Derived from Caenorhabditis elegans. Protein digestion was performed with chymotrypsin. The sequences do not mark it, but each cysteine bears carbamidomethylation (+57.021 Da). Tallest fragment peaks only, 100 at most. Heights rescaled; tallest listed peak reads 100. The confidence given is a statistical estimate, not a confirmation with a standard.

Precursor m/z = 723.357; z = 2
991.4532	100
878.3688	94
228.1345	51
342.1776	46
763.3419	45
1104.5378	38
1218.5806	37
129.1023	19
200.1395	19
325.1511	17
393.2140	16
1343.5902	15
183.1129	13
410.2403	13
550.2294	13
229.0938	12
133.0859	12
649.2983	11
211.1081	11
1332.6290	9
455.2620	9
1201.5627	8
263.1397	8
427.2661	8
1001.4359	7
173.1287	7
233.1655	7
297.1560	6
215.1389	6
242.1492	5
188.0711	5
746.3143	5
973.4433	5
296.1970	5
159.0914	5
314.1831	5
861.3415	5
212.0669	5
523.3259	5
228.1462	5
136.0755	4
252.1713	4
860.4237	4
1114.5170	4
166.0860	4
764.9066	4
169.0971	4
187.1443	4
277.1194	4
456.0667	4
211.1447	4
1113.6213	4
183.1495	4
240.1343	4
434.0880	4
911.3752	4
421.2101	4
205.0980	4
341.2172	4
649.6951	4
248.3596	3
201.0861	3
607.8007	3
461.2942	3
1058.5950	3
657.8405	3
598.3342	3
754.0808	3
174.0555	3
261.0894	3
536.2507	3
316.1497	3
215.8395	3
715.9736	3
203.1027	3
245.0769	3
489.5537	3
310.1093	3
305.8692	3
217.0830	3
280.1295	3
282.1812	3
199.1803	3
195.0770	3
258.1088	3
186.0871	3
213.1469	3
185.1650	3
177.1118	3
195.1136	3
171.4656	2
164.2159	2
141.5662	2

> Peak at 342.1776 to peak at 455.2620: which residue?
It works out to 113.0844, which fits leucine or isoleucine (L/I) (residue mass 113.0841).

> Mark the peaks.
a2 = 200.1395, b2-NH3 = 211.1081, internal DE-CO = 217.0830, b2 = 228.1345, internal NN = 229.0938, internal DE = 245.0769, y2-H2O = 261.0894, a3 = 314.1831, b3-NH3 = 325.1511, internal NLI = 341.2172, b3 = 342.1776, a4 = 427.2661, b4 = 455.2620, y4 = 550.2294, y5 = 649.2983, y6-NH3 = 746.3143, y6 = 763.3419, y7-NH3 = 861.3415, y7 = 878.3688, y8-H2O = 973.4433, y8 = 991.4532, y9 = 1104.5378, y10-NH3 = 1201.5627, y10 = 1218.5806, y11 = 1332.6290

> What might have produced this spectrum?
LNNLIDNVRDEM
ID confidence: firm, 99%
Other candidates: -